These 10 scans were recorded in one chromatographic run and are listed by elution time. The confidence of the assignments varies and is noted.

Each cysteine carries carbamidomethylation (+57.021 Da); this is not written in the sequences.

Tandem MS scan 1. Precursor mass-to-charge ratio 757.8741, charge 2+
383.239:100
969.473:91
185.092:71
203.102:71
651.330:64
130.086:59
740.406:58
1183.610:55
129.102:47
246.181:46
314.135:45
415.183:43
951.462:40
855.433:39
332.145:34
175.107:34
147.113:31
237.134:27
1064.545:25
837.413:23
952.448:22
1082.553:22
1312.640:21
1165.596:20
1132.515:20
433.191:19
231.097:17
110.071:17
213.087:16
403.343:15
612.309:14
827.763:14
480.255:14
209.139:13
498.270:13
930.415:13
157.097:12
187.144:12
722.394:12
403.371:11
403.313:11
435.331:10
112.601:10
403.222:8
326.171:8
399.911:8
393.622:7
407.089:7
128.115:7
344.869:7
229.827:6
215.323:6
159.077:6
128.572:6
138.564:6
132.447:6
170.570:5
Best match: TTERNKTSSSEFK
Posterior probability: 25%
Alternatives: something unlisted 75%
Peak identities:
ion	m/z
y1-H2O	129.102
y1-NH3	130.086
y1	147.113
a2	175.107
b2-H2O	185.092
b2	203.102
b3-H2O	314.135
b3	332.145
y10-H2O	1165.596
y10	1183.610
y11	1312.640

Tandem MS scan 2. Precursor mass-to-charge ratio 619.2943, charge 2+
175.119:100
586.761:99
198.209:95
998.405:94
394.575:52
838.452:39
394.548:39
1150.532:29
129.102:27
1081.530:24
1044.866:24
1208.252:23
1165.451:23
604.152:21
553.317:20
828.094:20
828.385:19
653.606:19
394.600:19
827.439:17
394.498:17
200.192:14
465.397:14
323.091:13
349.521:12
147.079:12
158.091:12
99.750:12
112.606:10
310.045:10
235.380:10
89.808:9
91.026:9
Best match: unassigned

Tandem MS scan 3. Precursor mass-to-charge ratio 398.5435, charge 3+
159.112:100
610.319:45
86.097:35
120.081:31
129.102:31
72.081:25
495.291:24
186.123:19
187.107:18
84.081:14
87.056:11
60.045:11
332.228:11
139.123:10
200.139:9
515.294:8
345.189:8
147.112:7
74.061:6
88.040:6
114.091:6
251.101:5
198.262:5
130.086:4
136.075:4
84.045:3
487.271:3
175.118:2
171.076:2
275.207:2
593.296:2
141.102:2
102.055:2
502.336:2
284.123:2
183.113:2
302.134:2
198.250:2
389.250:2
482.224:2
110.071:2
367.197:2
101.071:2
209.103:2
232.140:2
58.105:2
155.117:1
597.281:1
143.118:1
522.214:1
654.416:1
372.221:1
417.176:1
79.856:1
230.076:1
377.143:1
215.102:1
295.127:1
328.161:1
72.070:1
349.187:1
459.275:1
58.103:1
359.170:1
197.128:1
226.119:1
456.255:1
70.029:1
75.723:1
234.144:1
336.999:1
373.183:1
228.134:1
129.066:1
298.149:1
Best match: no confident match

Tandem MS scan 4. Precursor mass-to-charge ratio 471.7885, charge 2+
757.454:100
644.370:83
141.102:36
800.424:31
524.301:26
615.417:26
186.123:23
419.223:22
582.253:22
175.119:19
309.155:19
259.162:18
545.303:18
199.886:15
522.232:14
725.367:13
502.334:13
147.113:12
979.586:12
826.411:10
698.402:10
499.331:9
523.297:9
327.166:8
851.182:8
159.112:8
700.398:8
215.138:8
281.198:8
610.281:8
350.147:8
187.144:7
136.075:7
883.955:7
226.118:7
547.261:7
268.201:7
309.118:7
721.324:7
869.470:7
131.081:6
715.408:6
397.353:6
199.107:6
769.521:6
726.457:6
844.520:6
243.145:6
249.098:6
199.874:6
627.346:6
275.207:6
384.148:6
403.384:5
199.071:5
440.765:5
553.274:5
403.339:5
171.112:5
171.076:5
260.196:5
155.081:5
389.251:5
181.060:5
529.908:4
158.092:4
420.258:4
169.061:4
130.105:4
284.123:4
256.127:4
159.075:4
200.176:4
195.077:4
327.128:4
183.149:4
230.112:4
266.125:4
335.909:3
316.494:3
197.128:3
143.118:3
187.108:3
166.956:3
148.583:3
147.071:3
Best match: GKIVIADAR
Posterior probability: 55%
Alternatives: something unlisted 45%
Peak identities:
ion	m/z
y1-NH3	158.092
y1	175.119
b2	186.123
b3-H2O	281.198
y5	545.303
y6-NH3	627.346
y6	644.370
y7	757.454

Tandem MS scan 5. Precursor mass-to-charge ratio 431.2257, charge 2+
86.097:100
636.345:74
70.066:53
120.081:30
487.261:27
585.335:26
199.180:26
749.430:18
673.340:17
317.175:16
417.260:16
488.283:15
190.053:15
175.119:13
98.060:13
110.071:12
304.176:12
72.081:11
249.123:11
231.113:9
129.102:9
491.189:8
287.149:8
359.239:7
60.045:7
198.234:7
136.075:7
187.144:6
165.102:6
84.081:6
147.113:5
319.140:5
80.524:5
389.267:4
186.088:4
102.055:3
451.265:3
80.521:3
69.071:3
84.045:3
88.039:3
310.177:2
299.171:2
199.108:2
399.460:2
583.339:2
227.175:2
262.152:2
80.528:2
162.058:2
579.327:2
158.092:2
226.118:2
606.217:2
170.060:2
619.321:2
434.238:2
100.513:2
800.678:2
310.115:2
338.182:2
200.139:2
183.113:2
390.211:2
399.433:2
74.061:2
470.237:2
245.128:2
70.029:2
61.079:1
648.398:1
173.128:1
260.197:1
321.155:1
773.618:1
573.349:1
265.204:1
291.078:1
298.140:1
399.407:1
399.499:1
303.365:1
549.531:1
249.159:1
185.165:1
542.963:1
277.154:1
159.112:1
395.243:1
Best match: EFPEALR
Posterior probability: 55%
Alternatives: something unlisted 45%
Peak identities:
ion	m/z
imm P	70.066
imm E-H2O	84.045
imm L/I	86.097
a1	102.055
imm F	120.081
y1-NH3	158.092
y1	175.119
a2	249.123
internal PEA	298.140
y3	359.239
y4	488.283
y5	585.335

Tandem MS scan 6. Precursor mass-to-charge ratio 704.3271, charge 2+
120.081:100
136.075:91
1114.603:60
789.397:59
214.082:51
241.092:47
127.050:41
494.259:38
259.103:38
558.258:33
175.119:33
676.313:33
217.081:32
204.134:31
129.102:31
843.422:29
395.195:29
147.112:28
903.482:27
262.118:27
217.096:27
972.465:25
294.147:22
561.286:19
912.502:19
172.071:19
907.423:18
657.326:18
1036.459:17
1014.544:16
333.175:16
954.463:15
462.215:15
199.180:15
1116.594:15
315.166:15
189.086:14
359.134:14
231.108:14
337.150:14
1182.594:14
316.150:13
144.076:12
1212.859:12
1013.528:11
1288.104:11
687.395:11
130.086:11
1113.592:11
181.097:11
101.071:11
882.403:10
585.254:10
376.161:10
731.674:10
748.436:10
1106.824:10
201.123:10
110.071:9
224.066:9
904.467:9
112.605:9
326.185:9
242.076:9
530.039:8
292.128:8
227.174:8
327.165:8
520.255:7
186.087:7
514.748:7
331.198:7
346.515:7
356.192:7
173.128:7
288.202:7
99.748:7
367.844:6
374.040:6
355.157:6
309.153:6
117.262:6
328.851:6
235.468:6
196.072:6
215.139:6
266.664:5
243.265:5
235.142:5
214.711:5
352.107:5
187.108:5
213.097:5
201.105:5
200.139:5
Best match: no confident match

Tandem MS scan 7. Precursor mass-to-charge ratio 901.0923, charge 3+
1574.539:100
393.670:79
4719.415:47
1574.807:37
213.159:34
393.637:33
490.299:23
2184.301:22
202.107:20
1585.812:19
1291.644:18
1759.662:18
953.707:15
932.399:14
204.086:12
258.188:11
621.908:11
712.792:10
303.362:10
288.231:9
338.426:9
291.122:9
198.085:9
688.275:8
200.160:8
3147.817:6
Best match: unassigned

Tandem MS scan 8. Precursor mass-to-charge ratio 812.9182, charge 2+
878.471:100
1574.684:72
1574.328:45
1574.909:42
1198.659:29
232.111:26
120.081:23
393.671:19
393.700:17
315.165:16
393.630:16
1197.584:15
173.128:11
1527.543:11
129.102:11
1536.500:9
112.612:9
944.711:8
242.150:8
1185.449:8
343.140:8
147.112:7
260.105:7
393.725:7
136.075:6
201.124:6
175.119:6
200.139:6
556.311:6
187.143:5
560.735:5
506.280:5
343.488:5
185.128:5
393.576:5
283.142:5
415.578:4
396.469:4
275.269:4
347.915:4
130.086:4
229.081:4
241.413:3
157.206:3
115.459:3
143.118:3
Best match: TVNLFGDPAFTSLSR
Posterior probability: 50%
Alternatives: something unlisted 50%
Peak identities:
ion	m/z
imm F	120.081
a2	173.128
y1	175.119
b2	201.124
b3	315.165
y8	878.471
y11	1197.584

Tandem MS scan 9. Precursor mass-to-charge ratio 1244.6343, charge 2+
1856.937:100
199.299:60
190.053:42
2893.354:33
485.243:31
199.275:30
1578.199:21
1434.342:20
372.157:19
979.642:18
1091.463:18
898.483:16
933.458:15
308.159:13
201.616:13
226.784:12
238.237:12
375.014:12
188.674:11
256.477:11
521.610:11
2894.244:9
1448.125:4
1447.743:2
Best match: no confident match

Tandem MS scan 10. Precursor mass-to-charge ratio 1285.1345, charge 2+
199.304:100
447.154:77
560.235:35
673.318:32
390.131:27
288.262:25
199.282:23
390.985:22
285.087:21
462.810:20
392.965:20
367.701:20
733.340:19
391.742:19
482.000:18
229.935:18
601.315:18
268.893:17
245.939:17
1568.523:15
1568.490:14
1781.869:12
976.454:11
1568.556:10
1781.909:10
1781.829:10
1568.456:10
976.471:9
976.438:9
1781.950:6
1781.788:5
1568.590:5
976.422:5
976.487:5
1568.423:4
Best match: no reliable match

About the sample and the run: Biological source: Schistosoma mansoni. Sample conditions: material: esophageal fragment of adult worm; time: adult, 45 days after mouse infection. Digestion: trypsin. Recorded on Q Exactive HF.